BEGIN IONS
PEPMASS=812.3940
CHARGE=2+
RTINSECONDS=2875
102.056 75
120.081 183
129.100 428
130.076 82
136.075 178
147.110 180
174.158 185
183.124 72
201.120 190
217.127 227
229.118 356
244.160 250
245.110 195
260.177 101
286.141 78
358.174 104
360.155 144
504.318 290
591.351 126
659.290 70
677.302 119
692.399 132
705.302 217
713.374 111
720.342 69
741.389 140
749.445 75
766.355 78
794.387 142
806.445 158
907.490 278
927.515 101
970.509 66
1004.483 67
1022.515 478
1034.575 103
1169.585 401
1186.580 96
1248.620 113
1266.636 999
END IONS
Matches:
1. LDEPFDTNTSPFLK: 90%
Molecular formula: C74H110N16O25 | Theoretical neutral mass: 1622.7828 Da | Precursor mass error: -5.8 ppm | Share of listed intensity explained: 51% | Order taken from the database: L1-D2, P11-K14
Ions assigned: 1266.636 [y11], 1022.515 [y9], 1169.585 [y10], 229.118 [b2], 504.318 [y4], 907.490 [y8], 120.081 [Imm-F], 806.445 [y7], 360.155 [internal-PFD], 692.399 [y6], 591.351 [y5], 1248.620 [y11-H2O], 286.141 [internal-TSP], 102.056 [Imm-E]

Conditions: The proteins were cleaved with trypsin.